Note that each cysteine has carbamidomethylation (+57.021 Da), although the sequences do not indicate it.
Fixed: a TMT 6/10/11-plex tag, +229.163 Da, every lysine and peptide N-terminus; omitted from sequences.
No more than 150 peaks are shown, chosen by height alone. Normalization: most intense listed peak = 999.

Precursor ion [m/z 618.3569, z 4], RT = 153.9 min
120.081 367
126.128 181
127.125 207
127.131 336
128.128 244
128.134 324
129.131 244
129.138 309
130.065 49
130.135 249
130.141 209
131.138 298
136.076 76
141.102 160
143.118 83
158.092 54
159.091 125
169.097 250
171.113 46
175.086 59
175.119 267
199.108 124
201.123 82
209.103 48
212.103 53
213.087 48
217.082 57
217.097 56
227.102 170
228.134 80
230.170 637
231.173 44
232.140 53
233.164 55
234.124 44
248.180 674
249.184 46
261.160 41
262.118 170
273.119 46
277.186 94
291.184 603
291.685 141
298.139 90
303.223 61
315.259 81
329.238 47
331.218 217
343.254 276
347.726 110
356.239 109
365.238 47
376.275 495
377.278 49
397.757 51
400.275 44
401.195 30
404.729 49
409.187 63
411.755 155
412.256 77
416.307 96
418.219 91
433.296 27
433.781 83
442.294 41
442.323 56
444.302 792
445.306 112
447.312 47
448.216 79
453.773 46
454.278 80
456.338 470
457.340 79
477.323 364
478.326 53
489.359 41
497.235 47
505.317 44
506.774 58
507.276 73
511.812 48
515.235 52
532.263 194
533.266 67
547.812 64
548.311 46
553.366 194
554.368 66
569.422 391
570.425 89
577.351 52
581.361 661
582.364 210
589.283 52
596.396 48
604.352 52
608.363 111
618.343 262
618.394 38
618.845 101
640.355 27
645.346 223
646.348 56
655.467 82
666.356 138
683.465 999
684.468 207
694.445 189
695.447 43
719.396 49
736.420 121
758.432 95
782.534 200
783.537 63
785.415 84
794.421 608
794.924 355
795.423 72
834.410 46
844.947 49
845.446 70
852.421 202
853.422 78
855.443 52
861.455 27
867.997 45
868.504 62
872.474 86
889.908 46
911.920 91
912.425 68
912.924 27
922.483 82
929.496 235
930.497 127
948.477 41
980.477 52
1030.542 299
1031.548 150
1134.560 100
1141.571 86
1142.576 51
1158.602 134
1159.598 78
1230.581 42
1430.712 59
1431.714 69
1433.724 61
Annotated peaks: y1 +K 376.275 | y2 +T 477.323 | y3 +M 608.363 | y4 +Q 736.420 | y6 +AD 922.483 | y8 +PD 1134.560 | y12^2+ 794.421 | y13^2+ +T 844.947 | b1 +L 343.254 | b2 +L 456.338 | b3 +L 569.422 | b4 +N 683.465 | b5 +V 782.534 | b14^2+ 867.997 | y4-17 719.396 | y12-18^2+ 785.415 | a1 315.259 | a4 655.467 | internal PTVR 454.278 | internal PTVRPD 666.356 | cleaved tag 230.170 | tag reporter 126.128 | tag reporter 127.125 | tag reporter 127.131 | tag reporter 128.128 | tag reporter 128.134 | tag reporter 129.131 | tag reporter 129.138 | tag reporter 130.135 | tag reporter 130.141 | tag reporter 131.138 | cleaved tag isotope 231.173 | y1 isotope 377.278 | b2 isotope 457.340 | y2 isotope 478.326 | b3 isotope 570.425 | b4 isotope 684.468 | b5 isotope 783.537 | y12^2+ isotope 794.924 | y12^2+ 2nd isotope 795.423 | y13^2+ isotope 845.446 | b14^2+ isotope 868.504
Proposed peptide: LLLNVTPTVRPDADQMTK (0.99)
Mods: only the fixed ones | Molecular formula: C103[13C]8H190N26[15N]2O32S | Calculated monoisotopic mass: 2469.4031 Da | Precursor error: -1.9 ppm | Matched intensity: 43% | Bond coverage: 12 of 17 | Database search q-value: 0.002 | Organism: Homo sapiens | Precursor neutral mass: 2469.398 Da | Order not shown by the fragments: P7-R10, P11-D12, A13-D14

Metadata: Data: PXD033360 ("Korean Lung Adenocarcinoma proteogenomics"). The sample was sourced from Homo sapiens. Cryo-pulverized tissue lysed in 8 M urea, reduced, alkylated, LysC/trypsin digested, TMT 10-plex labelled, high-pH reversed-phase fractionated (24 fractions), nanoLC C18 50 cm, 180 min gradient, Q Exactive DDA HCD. The sample: material: lung tissue; clinical group: never-smoker lung adenocarcinoma without EGFR or ALK alteration; extract: tryptic peptides, high-pH reversed-phase fraction, global proteome; fraction: 24. Proteolysis was carried out with trypsin. Acquisition: HCD on Q Exactive.